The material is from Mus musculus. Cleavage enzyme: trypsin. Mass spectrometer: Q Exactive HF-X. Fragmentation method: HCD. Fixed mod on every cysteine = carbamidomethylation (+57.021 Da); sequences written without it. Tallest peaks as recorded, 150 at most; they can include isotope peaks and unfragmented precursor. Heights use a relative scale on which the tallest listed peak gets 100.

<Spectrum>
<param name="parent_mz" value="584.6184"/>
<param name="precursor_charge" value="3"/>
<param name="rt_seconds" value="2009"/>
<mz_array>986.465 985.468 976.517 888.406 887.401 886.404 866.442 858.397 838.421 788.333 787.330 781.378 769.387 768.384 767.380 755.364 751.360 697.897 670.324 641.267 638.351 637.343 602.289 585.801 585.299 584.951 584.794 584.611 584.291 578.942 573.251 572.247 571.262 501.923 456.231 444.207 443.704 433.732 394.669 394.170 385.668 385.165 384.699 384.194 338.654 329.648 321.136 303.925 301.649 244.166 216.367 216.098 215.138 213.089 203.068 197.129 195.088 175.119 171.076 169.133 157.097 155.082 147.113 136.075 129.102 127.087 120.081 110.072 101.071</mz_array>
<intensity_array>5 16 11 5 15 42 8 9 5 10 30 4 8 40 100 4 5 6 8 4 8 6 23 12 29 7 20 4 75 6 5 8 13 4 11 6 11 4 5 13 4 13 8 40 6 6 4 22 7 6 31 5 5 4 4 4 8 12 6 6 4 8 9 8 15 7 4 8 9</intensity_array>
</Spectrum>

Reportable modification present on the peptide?
No reportable modification.

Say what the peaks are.
y7 (767.380), b8 (886.404), y7 13C (768.384), y7 2+ (384.194), b7 (787.330), b9 (985.468), b8 13C (887.401), y5 (571.262), b7 2+ (394.170), b7-H2O 2+ (385.165), y1 (175.119), y4 (456.231), b8 2+ (443.704), b7 13C (788.333), immonium Q (101.071), b5 (572.247), y8 (866.442), y7 13C2 (769.387), immonium H (110.072), y6 (670.324), y7 2+ 13C (384.699), b8 2+ 13C (444.207), internal-VP-CO (169.133), precursor-NH3 3+ (578.942), b9 13C (986.465), b5 13C (573.251), b8 13C2 (888.406), b7 2+ 13C (394.669), internal-QS (216.098), b6-H2O 2+ (321.136), b6-H2O (641.267), internal-VP (197.129), y8 2+ (433.732), b7-H2O 2+ 13C (385.668)

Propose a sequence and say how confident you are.
- DRDGQSQVVPVDGSHR - 99%